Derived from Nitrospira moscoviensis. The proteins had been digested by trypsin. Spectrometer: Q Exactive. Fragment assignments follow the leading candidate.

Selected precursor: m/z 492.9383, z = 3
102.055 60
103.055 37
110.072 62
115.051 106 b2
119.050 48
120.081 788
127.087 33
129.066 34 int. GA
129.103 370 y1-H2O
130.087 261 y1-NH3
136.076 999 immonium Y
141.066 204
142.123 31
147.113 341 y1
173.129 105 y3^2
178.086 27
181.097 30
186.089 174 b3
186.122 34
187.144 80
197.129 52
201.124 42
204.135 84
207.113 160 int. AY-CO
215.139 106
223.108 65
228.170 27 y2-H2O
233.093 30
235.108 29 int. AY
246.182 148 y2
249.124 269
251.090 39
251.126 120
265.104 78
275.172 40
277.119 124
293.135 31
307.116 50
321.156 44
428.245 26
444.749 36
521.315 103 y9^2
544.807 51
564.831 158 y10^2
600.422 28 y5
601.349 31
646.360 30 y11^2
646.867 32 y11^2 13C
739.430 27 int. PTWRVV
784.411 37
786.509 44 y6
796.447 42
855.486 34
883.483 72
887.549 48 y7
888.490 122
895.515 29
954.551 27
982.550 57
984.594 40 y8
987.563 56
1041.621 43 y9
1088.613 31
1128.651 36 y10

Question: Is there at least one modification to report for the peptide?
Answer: Nope.

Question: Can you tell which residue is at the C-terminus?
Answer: K, lysine.

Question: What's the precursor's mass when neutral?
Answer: 1475.793 Da, the result of (m/z minus 1.00728) times 3.

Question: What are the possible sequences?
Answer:
1. GGAYSGPTWRVVVK	very high